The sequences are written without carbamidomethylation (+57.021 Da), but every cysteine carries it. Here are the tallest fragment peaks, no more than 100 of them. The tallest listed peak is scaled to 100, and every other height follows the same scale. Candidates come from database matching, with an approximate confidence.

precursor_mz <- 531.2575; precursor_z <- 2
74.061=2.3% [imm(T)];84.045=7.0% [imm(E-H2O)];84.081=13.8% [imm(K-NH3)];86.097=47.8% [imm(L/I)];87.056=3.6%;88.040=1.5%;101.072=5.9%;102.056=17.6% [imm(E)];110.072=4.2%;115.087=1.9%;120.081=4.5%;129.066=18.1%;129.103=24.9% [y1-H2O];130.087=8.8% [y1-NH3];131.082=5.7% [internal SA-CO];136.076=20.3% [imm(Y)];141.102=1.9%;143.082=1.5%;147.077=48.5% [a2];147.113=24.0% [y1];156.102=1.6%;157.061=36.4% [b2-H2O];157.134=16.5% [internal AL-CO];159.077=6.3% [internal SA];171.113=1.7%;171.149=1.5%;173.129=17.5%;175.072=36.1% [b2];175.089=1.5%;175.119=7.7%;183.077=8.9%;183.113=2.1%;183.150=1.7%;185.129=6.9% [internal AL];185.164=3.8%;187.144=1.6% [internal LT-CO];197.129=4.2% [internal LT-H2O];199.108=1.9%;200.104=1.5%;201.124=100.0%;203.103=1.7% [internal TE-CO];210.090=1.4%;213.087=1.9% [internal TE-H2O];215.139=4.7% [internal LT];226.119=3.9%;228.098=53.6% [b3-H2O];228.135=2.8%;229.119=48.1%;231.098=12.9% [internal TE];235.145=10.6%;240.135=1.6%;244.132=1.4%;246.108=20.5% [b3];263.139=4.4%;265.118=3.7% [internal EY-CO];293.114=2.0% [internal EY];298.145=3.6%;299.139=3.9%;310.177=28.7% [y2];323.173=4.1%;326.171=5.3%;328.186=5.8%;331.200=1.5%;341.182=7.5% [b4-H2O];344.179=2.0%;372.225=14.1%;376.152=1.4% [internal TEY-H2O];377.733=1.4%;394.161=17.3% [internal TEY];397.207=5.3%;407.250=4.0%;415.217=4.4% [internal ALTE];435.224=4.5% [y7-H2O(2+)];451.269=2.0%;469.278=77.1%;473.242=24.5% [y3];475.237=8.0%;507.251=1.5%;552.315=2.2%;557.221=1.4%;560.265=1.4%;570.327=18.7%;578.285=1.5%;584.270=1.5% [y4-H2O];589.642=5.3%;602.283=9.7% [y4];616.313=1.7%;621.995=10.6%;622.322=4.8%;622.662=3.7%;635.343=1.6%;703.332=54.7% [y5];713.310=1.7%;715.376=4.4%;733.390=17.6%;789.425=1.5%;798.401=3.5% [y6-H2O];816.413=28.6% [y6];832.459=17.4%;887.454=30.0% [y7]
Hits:
* SSALTEYYK (good, 90%)
Mods: none
Formula: C48H72N10O17
Theoretical neutral mass: 1060.5077 Da
Mass error: -6.8 ppm
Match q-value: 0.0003
Protein's organism: Sordaria macrospora
Observed mass: 1060.500 Da
Residues the ladder does not order: none

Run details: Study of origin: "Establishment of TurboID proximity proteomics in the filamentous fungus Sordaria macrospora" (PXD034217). Sampled organism(s): Sordaria macrospora. Sample conditions: material: mycelium; medium: Sordaria Westergaard's medium with 50 nM biotin and 40 mg/L arginine; time: 4 days growth; treatment: biotin boost 10 µM, 30 min; extract: biotin affinity purification (Strep-Tactin). The sample was digested using trypsin. Acquired on Q Exactive HF. The software merged each recognised isotope cluster into one peak at charge 1.